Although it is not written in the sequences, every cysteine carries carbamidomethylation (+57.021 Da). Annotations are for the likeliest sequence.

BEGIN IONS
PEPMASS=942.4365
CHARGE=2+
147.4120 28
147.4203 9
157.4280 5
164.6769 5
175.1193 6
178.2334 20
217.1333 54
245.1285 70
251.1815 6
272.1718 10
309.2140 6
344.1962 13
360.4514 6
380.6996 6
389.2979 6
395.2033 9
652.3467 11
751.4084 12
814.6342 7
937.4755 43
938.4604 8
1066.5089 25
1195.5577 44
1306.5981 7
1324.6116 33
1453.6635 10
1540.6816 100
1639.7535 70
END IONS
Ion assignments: 175.1193 = y1; 395.2033 = y3; 652.3467 = y6; 751.4084 = y7; 937.4755 = y9; 1066.5089 = y10; 1195.5577 = y11; 1324.6116 = y12; 1453.6635 = y13; 1540.6816 = y14; 1639.7535 = y15; 245.1285 = b2; 344.1962 = b3; 1306.5981 = y12-H2O; 217.1333 = a2
Leading candidate: PFVSEEEEGEVASVGYR
Confidence in the match: confident, 99%
PTMs: none
Elemental formula: C82H122N20O31
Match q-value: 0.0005
Specificity: one end was not made by the enzyme

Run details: The study covers Spodoptera frugiperda and Trichoplusia ni. Recorded for this sample: strain: High Five; material: cells; extract: tryptic peptides, high pH reversed-phase prefractionated; method: MaxQuant Andromeda peak list, HCD FTMS. The proteins underwent trypsin digestion. Fragment peaks have been charge-reduced to 1+ wherever their charge could be determined.